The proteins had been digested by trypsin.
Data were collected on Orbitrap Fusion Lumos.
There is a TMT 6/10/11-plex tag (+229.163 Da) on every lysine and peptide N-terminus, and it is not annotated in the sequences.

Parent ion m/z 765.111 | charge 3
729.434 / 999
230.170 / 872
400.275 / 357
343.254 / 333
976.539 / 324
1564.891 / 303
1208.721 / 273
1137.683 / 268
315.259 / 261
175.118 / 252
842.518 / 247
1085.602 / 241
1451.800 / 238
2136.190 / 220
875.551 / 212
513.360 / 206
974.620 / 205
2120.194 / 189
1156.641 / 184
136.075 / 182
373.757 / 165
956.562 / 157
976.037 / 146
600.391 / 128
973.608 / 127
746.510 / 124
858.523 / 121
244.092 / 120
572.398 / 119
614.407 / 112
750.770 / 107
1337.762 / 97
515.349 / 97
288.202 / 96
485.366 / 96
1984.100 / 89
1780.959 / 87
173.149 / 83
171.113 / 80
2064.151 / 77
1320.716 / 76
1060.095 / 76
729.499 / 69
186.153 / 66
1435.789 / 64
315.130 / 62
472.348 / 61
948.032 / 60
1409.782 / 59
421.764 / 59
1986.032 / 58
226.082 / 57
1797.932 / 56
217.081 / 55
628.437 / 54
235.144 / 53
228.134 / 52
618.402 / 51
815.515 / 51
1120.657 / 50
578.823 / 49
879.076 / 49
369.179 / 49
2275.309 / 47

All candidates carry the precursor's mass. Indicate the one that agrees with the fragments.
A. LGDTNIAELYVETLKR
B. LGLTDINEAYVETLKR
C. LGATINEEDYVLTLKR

Candidate B, LGLTDINEAYVETLKR.

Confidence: very high, 99%
Assignments:
729.434: b5
230.170: whole tag
400.275: b2
343.254: b1
976.539: y15++ isotope
1564.891: y11
1208.721: y8
1137.683: y7
315.259: a1
175.118: y1
842.518: b6
1085.602: b8
1451.800: y10
875.551: y5
513.360: b3
974.620: y6
1156.641: b9
136.075: imm. Y
373.757: y4++
956.562: b7
976.037: y15++
746.510: y4
858.523: y5-NH3
244.092: int(NE)
572.398: int(TLK)
614.407: b4
1337.762: y9
515.349: y2-NH3
485.366: a3
1780.959: y13
171.113: int(GL)
315.130: int(NEA)
226.082: int(NE-H2O)
217.081: int(TD)
628.437: y3-NH3
228.134: int(IN)
1120.657: y7-NH3